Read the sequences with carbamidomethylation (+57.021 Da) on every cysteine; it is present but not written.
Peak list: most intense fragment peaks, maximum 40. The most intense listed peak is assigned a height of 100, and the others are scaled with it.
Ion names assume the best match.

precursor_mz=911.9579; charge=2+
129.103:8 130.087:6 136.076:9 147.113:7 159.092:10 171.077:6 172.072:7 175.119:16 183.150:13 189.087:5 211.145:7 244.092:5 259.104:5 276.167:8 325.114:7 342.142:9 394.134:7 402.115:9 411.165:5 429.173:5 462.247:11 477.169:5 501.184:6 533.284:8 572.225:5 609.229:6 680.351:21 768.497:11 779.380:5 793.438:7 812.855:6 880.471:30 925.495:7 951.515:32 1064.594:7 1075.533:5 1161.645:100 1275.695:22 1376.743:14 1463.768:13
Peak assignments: y1 at 175.119 | y2 at 276.167 | y3 at 462.247 | y4 at 533.284 | y5 at 680.351 | y6 at 793.438 | y7 at 880.471 | y8 at 951.515 | y9 at 1064.594 | y10 at 1161.645 | y11 at 1275.695 | y12 at 1376.743 | y13 at 1463.768 | b2 at 172.072 | b3 at 259.104 | b4-18 at 342.142 | b5-18 at 429.173 | internal ST-18 at 171.077 | internal PI-28 at 183.150 | internal ST at 189.087 | internal PI at 211.145 | Imm-W at 159.092
Sequences that fit:
#1 GNSTSTNPIASIFAWTR (very high)
Modified residues: none; Formula: C80H123N23O26; Matched intensity: 75%; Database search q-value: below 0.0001; Residues whose order the peaks leave open: G1-N2

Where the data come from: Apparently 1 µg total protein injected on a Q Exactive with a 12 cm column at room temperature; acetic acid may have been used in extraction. Enzyme: trypsin. Fragmented by HCD.